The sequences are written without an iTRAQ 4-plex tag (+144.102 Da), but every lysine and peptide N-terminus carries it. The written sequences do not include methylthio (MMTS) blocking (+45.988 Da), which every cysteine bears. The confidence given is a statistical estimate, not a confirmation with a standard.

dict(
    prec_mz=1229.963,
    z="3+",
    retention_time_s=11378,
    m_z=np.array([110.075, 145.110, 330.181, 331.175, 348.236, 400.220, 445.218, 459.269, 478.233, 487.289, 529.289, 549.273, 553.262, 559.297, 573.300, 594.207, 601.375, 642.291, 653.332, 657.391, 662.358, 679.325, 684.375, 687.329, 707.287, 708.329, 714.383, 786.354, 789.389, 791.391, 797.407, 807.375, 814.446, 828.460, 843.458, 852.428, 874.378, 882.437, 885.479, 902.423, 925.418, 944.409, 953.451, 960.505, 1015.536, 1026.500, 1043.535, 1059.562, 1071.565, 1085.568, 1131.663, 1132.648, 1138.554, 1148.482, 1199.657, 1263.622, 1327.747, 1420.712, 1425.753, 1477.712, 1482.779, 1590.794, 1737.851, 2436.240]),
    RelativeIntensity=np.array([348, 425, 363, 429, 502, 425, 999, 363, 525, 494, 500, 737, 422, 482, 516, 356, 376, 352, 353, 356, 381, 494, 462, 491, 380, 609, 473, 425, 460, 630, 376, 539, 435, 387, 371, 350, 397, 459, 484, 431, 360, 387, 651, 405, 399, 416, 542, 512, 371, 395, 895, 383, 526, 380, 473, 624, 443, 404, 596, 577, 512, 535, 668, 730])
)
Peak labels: 960.505 (y10) | 1059.562 (y11) | 1263.622 (y13) | 1477.712 (y15) | 1590.794 (y16) | 1737.851 (y17) | 331.175 (b2) | 478.233 (b3) | 549.273 (b4) | 662.358 (b5) | 791.391 (b6) | 330.181 (y3-NH3) | 885.479 (y9-H2O) | 145.110 (tag ion)
Putative peptide: ADFALETFGPDADKLAFLVDGFVGGPGMITTAR
Estimated confidence: 0.60
Alternatives: none
Neutral mass: 3686.867 Da

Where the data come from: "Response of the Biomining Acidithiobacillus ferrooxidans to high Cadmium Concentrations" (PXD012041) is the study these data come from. Material from Acidithiobacillus ferrooxidans ATCC 53993 was analysed. The study asks how the biomining acidophile Acidithiobacillus ferrooxidans ATCC 53993 copes with high cadmium concentrations. Cells grown without cadmium, cells adapted to 100 mM CdSO4 and cells given a 60 min shock in 75 mM CdSO4 were compared by iTRAQ 4-plex quantitative proteomics. The three labelled samples were pooled into one mix, which was injected three times as technical replicates. Recorded for this sample: strain: ATCC 53993; material: cells; itraq mix: control (114), adapted to 100 mM CdSO4 (115), 60 min shock in 75 mM CdSO4 (116). The proteins had been digested by trypsin. Data acquired on TripleTOF 5600.